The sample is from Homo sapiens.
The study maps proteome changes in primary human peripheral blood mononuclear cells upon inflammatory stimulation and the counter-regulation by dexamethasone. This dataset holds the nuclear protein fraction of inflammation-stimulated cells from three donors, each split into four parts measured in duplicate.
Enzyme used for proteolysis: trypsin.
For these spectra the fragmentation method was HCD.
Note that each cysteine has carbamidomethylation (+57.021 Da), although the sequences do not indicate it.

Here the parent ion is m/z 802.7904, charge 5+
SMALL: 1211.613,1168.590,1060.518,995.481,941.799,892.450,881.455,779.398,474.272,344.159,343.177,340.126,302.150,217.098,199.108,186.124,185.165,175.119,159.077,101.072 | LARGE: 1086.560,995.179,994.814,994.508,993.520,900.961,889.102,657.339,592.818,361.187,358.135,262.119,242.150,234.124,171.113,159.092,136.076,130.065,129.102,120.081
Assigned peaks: y1 +R = 175.119, y8 = 881.455, y10^2 +FR = 592.818, y11^2 +E = 657.339, y15^2 = 900.961, y17^2 +GK = 993.520, y18^2 +W = 1086.560, y20^2 +SY = 1211.613, y23^3 +GGE = 889.102, y25^3 +GT = 941.799, y29^3 = 1060.518, b2 +NF = 262.119, b3 +V = 361.187, b4 +I = 474.272, y15-NH3^2 = 892.450, b3-H2O = 343.177, b3-NH3 = 344.159, a2 = 234.124, internal TG = 159.077, internal PT-CO = 171.113, internal GK = 186.124, internal PT = 199.108, internal IQ = 242.150, internal QGGD = 358.135, Imm-Q = 101.072, Imm-F = 120.081, Imm-Y = 136.076, Imm-W = 159.092
Sequences that fit:
1. NFVIQGGDPTGTGTGGESYWGKPFKDEFRPNLSHTGR (90%)
Mods: none
Calculated monoisotopic mass: 4008.9143 Da
Precursor error: +0.3 ppm
Backbone bonds with an ion: 14 of 36
Taxon: Homo sapiens
Precursor neutral mass: 4008.916 Da
Order taken from the database: N1-F2, Q5-D8, P9-T12, G13-T14, G15-E17, S18-Y19, G21-K22, P23-D26, F28-R29, P30-G36